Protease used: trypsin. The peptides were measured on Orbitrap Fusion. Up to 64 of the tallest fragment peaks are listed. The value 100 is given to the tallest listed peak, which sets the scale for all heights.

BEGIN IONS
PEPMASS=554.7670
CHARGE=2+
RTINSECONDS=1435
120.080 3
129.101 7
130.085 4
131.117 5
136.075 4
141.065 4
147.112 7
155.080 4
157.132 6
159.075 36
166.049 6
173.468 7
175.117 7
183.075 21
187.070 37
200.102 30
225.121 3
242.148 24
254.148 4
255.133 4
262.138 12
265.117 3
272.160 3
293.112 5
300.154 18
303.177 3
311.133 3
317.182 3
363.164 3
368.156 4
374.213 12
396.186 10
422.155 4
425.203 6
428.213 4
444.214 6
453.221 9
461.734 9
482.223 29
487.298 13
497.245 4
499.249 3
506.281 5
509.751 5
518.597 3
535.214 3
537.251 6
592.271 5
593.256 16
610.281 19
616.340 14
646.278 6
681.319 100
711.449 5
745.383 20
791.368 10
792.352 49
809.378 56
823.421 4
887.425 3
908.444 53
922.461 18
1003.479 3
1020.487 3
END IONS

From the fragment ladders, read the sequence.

With m/z 554.7670 and charge 2+, the precursor has a neutral mass of 1107.519 Da.

Series: y; read from: C-terminus; start: water plus a proton (19.018):
y1 147.112: +128.094 = K
y2 262.138: +115.026 = D
y3 425.203: +163.065 = Y
y4 482.223: +57.020 = G
y5 610.281: +128.058 = Q
y6 681.319: +71.038 = A
y7 809.378: +128.059 = Q
y8 922.461: +113.083 = L/I
Mass difference, last y ion to MH+: 186.07 = a gap that could be W, or A + D, or E + G

b series, N-terminal residue first, counted from a proton (1.007):
b(n) 187.070: +186.063 = a gap that could be W, or A + D, or E + G
b(n) 300.154: +113.084 = L/I
b(n) 428.213: +128.059 = Q
b(n) 499.249: +71.036 = A

Result: <gap 186.063>LQAQGYDK, incomplete where a mass is shown. I and L are not distinguished.

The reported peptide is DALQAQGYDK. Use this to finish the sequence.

186.063 Da is DA, whose residues add up to 186.064.
Whole peptide: calculated 1107.520 Da, measured 1107.519.

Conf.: 0.99
Peak labels: 681.319 (y6), 809.378 (y7), 792.352 (y7-NH3), 187.070 (b2), 159.075 (a2), 482.223 (y4), 242.148 (int(LQ)), 610.281 (y5), 922.461 (y8), 300.154 (b3), 593.256 (y5-NH3), 262.138 (y2), 396.186 (y7-H2O++), 791.368 (y7-H2O), 461.734 (y8++), 453.221 (y8-NH3++), 147.112 (y1), 129.101 (y1-H2O), 425.203 (y3), 592.271 (y5-H2O), 428.213 (b4), 136.075 (Imm-Y), 130.085 (y1-NH3), 272.160 (a3), 499.249 (b5)
Probable co-eluting peptide: AQYEEIAQR (2+), giving 175.117 (y1), 200.102 (b2), 303.177 (y2), 363.164 (b3), 374.213 (y3), 487.298 (y4), 616.340 (y5), 745.383 (y6), 908.444 (y7)